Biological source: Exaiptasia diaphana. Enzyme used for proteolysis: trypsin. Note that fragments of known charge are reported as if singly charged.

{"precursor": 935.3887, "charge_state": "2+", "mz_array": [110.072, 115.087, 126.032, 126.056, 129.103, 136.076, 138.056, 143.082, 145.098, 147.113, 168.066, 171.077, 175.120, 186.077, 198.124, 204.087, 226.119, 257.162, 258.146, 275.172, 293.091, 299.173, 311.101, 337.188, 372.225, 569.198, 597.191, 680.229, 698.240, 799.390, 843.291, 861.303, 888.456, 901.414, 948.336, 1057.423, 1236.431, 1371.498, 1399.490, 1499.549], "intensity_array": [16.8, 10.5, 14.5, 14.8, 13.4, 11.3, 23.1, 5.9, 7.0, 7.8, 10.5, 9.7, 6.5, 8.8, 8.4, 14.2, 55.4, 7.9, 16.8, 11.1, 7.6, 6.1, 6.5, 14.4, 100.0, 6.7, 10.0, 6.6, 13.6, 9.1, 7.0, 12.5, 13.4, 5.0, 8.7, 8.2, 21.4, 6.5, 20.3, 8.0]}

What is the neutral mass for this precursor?
Multiplying (m/z − 1.00728) by 2 gives a neutral mass of 1868.763 Da.

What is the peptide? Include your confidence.
DNDDHTYSC[Carbamidomethyl]QYVPQK (confident)

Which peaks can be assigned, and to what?
147.11 → y1
275.17 → y2
372.23 → y3
597.19 → b5
698.24 → b6
861.30 → b7
948.34 → b8
1236.43 → b10
1399.49 → b11
129.10 → y1-H2O
257.16 → y2-H2O
258.15 → y2-NH3
680.23 → b6-H2O
843.29 → b7-H2O
569.20 → a5
1371.50 → a11
198.12 → internal PQ-CO
226.12 → internal PQ
110.07 → Imm-H
136.08 → Imm-Y

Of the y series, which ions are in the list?
y1, y2 and y3.

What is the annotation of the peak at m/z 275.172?
The identity of the m/z 275.172 peak is y2: the last 2 residues (QK), charge 1+.